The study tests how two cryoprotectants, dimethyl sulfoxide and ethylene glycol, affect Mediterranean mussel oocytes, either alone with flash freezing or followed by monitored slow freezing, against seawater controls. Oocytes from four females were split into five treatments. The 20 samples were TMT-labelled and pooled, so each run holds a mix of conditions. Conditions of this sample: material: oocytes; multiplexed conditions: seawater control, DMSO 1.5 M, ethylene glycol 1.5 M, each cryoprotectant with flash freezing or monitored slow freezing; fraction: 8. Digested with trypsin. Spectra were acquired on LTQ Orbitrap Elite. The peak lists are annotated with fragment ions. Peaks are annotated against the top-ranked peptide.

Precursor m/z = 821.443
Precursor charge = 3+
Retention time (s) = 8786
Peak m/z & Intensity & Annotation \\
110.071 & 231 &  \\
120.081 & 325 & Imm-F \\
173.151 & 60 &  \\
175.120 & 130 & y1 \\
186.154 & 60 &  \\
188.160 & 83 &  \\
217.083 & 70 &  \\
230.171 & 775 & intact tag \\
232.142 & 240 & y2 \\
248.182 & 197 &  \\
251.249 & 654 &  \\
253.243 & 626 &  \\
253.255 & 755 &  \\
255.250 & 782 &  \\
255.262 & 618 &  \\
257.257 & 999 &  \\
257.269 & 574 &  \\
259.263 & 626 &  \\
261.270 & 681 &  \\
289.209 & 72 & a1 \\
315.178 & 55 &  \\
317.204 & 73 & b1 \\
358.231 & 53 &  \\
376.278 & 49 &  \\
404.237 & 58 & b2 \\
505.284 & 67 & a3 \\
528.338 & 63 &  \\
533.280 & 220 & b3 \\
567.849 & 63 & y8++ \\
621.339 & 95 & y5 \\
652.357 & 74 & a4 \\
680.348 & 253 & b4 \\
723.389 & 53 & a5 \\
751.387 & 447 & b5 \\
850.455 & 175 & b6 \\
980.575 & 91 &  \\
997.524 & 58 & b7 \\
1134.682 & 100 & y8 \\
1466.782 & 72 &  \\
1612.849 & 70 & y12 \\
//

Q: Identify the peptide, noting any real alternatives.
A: [TMT6plex]-SSEFAVFSEDGK[TMT6plex]VFIEGR (very high)

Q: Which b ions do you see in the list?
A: b1, b2, b3, b4, b5, b6 and b7.

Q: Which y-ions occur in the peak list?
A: y1, y2, y5, y8 and y12.

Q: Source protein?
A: VWFD domain-containing protein (MGAL_10B092382A, A0A8B6HNF8), residues 2676 to 2693; number of other genes with the same peptide: 2.